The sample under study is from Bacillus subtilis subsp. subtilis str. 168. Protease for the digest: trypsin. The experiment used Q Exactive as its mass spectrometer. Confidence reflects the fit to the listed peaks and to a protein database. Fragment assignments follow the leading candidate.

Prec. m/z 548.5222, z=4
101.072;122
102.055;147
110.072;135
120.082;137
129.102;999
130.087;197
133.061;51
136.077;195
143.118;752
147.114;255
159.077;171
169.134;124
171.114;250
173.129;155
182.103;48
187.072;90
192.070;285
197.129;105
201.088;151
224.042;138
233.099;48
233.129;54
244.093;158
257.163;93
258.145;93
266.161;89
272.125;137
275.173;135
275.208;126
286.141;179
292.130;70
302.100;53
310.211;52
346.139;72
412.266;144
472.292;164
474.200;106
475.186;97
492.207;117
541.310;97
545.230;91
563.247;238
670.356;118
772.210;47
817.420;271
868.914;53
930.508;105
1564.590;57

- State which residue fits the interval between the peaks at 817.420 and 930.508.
  Between the peaks lies a gap of 113.088, matching leucine or isoleucine (L/I), for which the residue mass is 113.084.

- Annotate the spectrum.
  a1 (101.07), imm. E (102.06), imm. H (110.07), imm. F (120.08), y1-18 (129.10), y1-17 (130.09), imm. Y (136.08), y1 (147.11), internal-AEA (272.13), y2 (275.21), internal-GLD (286.14), b2 (292.13), internal-DAD (302.10), b3-17 (346.14), y3 (412.27), b4-18 (474.20), b4-17 (475.19), b4 (492.21), y4 (541.31), b5-18 (545.23), b5 (563.25), y5 (670.36), y6 (817.42), y7 (930.51)

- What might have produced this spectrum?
  QYAEAVGLDADQLFEEHKK
How sure: high
Other possibilities: n/a

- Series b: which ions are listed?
  b2, b4 and b5.

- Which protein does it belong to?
  Uncharacterized membrane protein YmfM (ymfM, O31771), residues 40 to 58 (shared; other genes: 1).

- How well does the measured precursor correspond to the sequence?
  theoretical_mz=548.5221; error=+0.2 ppm.

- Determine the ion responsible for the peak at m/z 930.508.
  m/z 930.508: y7, the last 7 residues (LFEEHKK), charge 1+.